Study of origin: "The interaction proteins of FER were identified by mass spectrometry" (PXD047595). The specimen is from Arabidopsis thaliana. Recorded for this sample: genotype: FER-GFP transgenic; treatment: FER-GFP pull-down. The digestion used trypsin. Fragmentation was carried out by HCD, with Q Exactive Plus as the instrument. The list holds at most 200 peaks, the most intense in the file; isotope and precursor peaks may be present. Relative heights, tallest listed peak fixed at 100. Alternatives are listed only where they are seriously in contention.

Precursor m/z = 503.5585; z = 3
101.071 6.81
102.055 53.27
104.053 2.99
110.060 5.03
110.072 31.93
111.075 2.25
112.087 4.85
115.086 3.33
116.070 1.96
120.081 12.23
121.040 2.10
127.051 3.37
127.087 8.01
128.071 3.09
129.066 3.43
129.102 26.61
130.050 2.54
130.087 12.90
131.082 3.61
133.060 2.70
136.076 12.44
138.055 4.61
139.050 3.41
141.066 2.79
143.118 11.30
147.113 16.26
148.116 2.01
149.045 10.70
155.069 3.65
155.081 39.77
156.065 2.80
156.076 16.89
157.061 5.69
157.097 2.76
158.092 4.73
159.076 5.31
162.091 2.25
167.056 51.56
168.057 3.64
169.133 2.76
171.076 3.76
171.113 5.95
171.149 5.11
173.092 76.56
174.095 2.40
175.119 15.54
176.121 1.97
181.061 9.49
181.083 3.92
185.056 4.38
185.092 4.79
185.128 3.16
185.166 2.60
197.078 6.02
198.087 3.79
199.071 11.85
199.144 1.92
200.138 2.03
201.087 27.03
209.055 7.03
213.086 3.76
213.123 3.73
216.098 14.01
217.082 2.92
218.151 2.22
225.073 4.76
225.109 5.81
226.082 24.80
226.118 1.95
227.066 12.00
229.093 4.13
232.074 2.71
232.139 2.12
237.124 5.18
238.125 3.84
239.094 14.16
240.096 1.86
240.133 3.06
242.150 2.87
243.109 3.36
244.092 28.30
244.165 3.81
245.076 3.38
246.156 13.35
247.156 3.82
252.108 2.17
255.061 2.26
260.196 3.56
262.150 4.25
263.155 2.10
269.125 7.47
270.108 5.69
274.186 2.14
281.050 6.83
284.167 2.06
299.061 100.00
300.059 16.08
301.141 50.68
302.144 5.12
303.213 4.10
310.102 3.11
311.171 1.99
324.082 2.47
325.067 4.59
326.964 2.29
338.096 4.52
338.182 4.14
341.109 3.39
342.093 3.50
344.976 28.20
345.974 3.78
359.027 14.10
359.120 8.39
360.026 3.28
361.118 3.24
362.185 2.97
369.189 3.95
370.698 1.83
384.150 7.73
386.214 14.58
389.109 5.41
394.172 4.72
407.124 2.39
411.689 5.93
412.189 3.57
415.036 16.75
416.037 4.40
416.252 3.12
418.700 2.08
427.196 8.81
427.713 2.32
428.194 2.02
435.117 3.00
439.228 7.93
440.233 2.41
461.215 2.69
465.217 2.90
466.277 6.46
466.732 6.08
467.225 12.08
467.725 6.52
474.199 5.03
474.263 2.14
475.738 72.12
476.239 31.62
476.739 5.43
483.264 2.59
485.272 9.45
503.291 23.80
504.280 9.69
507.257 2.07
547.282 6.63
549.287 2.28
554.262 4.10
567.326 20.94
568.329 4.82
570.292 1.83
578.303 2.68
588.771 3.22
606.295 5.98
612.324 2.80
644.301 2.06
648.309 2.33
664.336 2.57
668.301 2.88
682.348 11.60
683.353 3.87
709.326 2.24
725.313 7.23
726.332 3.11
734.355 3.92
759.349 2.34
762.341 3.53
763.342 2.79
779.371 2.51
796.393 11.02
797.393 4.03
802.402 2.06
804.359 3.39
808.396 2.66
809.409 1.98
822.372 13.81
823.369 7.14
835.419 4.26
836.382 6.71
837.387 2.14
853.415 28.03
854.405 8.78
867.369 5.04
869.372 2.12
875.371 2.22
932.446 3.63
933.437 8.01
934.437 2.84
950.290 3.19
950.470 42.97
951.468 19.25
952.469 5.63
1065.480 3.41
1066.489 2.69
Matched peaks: y1 +K 147.11, y2 +R 303.21, y3 +Y 466.28, y4 +T 567.33, y4(2+) 284.17, y5 +D 682.35, y6 +N 796.39, y7 +G 853.42, y8 +P 950.47, y8(2+) 475.74, b2 +AE 201.09, y1-H2O 129.10, y1-NH3 130.09, y5-H2O 664.34, y6-NH3 779.37, y7-NH3 836.38, y7-NH3(2+) 418.70, y8-NH3 933.44, y8-H2O(2+) 466.73, y8-NH3(2+) 467.23, y10-H2O(2+) 588.77, a2 173.09, internal PGN 269.13, internal DPG 270.11, internal NED-H2O 341.11, internal NED 359.12, internal DPGN 384.15, E immonium 102.06, R-NH3 immonium 112.09, Y immonium 136.08, y1 M+1 148.12, a2 M+1 174.10, y8-NH3(2+) M+1 467.73, y8(2+) M+1 476.24, y8(2+) M+2 476.74, y4 M+1 568.33, y5 M+1 683.35, y6 M+1 797.39, y7-NH3 M+1 837.39, y8-NH3 M+1 934.44, y8 M+1 951.47, y8 M+2 952.47
Ranking: {"AENEDPGNDTYRK": 0.99}
Modified residues: none
Intensity explained: 35%
Backbone bonds with an ion: 9 of 12
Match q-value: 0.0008
Observed mass: 1507.654 Da